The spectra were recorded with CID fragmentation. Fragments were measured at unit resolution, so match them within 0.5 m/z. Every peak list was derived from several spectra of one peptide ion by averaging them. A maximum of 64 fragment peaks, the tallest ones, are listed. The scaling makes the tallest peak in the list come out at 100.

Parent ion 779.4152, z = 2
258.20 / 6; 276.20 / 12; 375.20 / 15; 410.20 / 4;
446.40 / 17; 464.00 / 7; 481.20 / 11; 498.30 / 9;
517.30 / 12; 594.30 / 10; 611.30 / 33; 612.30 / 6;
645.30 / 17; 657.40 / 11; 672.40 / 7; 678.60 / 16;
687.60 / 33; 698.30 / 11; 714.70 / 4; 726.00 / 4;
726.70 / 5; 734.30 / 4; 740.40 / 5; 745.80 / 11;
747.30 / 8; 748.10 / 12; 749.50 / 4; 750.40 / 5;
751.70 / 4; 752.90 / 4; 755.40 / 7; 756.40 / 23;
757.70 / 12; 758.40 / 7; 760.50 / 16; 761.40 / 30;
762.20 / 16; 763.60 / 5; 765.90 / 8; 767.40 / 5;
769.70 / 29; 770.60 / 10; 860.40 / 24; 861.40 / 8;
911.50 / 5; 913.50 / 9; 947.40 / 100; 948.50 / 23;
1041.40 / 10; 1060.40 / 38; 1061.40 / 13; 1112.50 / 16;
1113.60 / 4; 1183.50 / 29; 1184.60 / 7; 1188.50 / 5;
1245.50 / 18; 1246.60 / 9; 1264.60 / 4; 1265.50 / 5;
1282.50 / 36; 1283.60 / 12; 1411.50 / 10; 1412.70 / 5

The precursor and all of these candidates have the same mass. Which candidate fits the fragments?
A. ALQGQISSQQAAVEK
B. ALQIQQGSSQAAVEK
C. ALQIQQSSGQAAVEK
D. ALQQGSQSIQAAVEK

Option: A; peptide: ALQGQISSQQAAVEK. Tally of matched b and y ions: 20 for A, 14 for B, 14 for C and 16 for D.

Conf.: firm, 99%
Fragment ions:
258.20 → y2-H2O
276.20 → y2
375.20 → y3
446.40 → y4
481.20 → b5-NH3
498.30 → b5
517.30 → y5
594.30 → b6-NH3
611.30 → b6
612.30 → b6 isotope
645.30 → y6
687.60 → y13++
698.30 → b7
755.40 → y7-H2O
756.40 → y7-NH3
767.40 → b8-H2O
860.40 → y8
861.40 → y8 isotope
913.50 → b9
947.40 → y9
948.50 → y9 isotope
1041.40 → b10
1060.40 → y10
1061.40 → y10 isotope
1112.50 → b11
1113.60 → b11 isotope
1183.50 → b12
1184.60 → b12 isotope
1188.50 → y11
1245.50 → y12
1246.60 → y12 isotope
1264.60 → b13-H2O
1265.50 → b13-NH3
1282.50 → b13
1283.60 → b13 isotope
1411.50 → b14
1412.70 → b14 isotope